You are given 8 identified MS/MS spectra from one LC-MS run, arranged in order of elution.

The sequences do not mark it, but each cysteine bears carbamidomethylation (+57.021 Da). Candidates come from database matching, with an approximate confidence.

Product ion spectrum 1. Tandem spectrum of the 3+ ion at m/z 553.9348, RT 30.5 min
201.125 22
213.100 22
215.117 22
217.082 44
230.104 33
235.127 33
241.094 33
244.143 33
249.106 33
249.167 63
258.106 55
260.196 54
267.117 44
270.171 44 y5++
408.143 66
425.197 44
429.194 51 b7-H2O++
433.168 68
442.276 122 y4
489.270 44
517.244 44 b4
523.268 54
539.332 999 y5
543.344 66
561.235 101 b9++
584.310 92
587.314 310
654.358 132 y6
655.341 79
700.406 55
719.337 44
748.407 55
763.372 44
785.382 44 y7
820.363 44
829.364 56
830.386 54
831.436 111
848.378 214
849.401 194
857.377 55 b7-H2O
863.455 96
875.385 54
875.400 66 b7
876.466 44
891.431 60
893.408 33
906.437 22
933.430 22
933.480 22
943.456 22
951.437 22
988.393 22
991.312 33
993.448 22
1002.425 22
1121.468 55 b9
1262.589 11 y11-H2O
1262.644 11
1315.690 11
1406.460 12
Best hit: IHEHQETMDPGIPR
Probability correct: 0.90
Calculated monoisotopic mass: 1658.7835 Da
Error: -0.6 ppm
Cleavages seen: 5 of 13
Order not fixed by the main ion series: I1-H4, Q5-T7, G11-R14

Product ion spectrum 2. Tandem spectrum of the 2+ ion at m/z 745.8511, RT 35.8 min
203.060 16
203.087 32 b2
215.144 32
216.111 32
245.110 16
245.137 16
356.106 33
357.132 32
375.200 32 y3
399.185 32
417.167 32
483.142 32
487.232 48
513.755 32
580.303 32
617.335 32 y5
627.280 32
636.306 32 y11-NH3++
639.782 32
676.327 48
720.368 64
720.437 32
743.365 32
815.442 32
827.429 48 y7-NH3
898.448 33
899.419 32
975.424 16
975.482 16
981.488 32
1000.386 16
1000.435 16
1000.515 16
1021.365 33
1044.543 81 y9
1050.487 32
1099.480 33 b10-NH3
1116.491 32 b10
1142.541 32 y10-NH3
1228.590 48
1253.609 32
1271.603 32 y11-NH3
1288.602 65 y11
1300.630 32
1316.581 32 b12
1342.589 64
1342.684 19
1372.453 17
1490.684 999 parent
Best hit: MAEDEAARLEAER
Probability correct: 0.90
Calculated monoisotopic mass: 1489.6831 Da
Error: +3.0 ppm
Cleavages seen: 5 of 12
Order not fixed by the main ion series: M1-A2, E3-D4, E5-R8, L9-E10, A11-E12

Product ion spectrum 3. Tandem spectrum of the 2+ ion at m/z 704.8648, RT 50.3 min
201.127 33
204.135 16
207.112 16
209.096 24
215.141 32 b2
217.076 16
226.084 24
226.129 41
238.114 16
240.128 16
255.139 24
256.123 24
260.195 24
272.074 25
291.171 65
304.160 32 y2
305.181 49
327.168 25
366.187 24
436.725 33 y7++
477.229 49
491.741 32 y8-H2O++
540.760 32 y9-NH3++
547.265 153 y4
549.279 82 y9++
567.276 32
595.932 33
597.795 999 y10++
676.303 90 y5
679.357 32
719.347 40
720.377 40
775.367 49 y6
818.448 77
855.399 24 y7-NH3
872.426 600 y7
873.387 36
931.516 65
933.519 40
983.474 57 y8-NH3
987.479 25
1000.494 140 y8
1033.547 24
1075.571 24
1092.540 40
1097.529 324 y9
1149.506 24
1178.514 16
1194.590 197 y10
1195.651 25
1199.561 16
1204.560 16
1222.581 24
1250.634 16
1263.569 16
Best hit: LTPPQPVEGWER
Probability correct: 0.99
Calculated monoisotopic mass: 1407.7147 Da
Error: +0.3 ppm
Cleavages seen: 8 of 11
Order not fixed by the main ion series: L1-T2, G9-W10, E11-R12

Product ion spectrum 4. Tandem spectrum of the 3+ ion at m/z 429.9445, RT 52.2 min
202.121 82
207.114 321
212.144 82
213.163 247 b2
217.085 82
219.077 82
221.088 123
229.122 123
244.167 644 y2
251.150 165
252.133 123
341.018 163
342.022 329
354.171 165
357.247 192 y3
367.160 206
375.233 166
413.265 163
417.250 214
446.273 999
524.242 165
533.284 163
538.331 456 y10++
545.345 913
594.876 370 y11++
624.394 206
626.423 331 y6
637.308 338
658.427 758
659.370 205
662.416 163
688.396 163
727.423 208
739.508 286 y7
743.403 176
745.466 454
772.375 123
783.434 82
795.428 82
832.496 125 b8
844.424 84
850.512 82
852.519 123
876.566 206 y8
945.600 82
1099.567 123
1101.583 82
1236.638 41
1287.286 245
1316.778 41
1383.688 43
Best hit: VLAQHIVAVLPK
Probability correct: 0.99
Calculated monoisotopic mass: 1286.8074 Da
Error: +3.3 ppm
Cleavages seen: 8 of 11
Order not fixed by the main ion series: A3-Q4, V7-A8, P11-K12

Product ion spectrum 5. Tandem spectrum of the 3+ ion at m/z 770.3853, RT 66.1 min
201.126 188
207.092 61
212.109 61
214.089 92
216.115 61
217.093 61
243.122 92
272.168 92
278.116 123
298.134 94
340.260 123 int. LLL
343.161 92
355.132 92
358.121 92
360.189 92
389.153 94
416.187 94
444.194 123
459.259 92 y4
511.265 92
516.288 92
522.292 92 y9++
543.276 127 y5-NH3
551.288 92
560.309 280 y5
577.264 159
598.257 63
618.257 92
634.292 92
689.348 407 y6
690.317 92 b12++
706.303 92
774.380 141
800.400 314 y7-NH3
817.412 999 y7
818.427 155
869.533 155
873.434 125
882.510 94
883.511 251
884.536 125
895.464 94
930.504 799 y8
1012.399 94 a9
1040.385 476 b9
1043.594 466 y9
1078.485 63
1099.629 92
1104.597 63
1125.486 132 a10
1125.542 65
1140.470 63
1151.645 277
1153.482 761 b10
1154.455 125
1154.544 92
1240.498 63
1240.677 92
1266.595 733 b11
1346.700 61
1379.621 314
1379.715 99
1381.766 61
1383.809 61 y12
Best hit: (pyro)-QNPYSSHENLLLLQETNAVR
Probability correct: 0.90
Calculated monoisotopic mass: 2308.1448 Da
Error: -4.6 ppm
Cleavages seen: 9 of 19
Order not fixed by the main ion series: Q1-E8, N17-R20

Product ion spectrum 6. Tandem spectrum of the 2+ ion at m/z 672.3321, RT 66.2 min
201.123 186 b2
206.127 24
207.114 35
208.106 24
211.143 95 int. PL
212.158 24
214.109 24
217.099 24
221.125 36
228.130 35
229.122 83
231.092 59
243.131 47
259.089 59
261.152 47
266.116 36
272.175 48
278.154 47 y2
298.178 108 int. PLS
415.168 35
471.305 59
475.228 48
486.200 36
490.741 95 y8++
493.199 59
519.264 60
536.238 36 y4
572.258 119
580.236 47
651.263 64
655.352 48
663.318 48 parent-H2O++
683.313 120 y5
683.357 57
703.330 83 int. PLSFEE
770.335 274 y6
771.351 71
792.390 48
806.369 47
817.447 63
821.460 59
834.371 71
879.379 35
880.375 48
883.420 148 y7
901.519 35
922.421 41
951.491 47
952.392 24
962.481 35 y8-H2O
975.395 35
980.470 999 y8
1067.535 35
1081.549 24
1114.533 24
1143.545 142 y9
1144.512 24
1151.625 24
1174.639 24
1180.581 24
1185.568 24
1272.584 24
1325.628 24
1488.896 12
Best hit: SLYPLSFEEMK
Probability correct: 0.99
Calculated monoisotopic mass: 1342.6479 Da
Error: +1.3 ppm
Cleavages seen: 7 of 10
Order not fixed by the main ion series: S1-L2, M10-K11

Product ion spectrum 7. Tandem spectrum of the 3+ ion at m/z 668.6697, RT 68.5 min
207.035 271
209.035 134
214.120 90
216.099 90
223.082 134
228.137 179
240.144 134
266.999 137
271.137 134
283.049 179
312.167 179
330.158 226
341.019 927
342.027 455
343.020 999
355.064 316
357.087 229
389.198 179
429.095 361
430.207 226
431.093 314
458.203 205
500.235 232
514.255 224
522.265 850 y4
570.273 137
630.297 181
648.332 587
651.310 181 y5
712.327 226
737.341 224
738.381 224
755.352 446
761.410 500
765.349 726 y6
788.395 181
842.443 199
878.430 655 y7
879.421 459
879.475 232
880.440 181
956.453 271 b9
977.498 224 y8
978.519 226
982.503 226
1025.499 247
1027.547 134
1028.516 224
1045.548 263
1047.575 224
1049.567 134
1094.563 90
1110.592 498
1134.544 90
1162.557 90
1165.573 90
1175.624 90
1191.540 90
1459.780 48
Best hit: TQDLVDGLNAVINEPSYR
Probability correct: 0.90
Calculated monoisotopic mass: 2002.9960 Da
Error: -4.3 ppm
Cleavages seen: 6 of 17
Order not fixed by the main ion series: T1-N9, P15-R18

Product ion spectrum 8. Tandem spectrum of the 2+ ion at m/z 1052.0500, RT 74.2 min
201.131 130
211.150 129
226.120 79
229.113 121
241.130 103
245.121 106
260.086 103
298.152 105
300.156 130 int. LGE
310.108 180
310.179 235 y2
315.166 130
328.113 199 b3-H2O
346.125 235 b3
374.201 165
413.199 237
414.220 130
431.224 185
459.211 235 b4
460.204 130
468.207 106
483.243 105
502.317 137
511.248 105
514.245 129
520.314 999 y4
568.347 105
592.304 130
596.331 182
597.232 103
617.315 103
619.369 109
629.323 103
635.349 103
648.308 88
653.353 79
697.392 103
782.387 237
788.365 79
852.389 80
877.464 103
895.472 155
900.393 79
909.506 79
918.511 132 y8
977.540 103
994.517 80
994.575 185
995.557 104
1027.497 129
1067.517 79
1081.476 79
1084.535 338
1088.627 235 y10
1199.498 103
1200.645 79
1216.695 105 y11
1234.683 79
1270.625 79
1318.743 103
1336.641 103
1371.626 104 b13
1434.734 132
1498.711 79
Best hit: ETDIMPVTQGLGELVPLYK
Probability correct: 0.90
Calculated monoisotopic mass: 2102.0969 Da
Error: -5.5 ppm
Cleavages seen: 8 of 18
Order not fixed by the main ion series: E1-D3, M5-T8, G10-L11, G12-E13, L14-V15, P16-L17, Y18-K19

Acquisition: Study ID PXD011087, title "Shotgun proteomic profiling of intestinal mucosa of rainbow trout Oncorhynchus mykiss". The sample analysed here came from Oncorhynchus mykiss. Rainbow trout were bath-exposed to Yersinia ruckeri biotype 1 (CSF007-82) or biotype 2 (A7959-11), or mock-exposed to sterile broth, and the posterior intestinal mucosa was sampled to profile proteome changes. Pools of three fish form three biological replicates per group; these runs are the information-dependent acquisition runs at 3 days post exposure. The sample: material: posterior intestinal mucosa; treatment: Yersinia ruckeri biotype 2 (A7959-11) bath exposure; time: 3 days post exposure; extract: FASP tryptic digest. For digestion, trypsin was used. Measured on TripleTOF 5600.